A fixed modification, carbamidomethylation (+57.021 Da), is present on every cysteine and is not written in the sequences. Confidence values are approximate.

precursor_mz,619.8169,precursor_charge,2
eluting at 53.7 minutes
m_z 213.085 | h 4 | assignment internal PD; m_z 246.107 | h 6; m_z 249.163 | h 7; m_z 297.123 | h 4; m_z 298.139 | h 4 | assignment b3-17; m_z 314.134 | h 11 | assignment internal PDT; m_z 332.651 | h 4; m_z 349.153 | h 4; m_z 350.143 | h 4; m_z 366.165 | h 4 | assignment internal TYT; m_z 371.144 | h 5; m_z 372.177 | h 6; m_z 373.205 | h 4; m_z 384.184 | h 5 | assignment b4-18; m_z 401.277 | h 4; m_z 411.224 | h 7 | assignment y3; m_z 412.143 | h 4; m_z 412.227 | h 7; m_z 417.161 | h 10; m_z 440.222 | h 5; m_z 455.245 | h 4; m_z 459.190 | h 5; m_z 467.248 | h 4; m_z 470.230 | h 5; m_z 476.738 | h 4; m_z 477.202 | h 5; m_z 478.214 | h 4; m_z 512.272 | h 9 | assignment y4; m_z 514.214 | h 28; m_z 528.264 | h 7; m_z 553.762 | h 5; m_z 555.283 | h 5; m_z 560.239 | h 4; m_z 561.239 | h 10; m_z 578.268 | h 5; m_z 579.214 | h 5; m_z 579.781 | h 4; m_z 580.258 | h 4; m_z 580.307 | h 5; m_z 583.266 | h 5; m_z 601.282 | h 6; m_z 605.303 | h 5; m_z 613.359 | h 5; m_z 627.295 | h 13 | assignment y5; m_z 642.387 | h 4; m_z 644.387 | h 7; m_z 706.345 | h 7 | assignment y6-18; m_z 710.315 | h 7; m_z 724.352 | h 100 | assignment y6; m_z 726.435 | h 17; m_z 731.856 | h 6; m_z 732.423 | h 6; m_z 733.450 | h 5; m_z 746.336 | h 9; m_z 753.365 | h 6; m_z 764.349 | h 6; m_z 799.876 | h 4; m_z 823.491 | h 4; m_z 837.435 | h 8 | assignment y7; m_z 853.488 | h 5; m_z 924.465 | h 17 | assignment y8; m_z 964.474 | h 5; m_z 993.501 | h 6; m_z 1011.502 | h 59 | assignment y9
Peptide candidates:
#1 NISSLPDTYTK (prob. 99%)
Modifications: none
Elemental formula: C54H87N13O20
Theoretical neutral mass: 1237.6190 Da
Share of listed intensity explained: 45%
Protein: Staphylococcal nuclease domain-containing protein 1 (snd1, Q9Y7U7)
Taxon: Schizosaccharomyces pombe
Observed mass: 1237.619 Da
Looks chimeric with: ILKEEIPPGDE, charge 2, m/z 620.32; its peaks: y4 417.16, y5 514.21, b5 613.36, b6 726.44, b7 823.49

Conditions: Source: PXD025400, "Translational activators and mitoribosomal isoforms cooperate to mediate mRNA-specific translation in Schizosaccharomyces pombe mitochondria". The biological material was derived from Schizosaccharomyces pombe 927. Sample details: material: mitochondria; extract: anti-cMyc immunoprecipitate. Digested with trypsin. For these measurements the instrument was timsTOF Pro.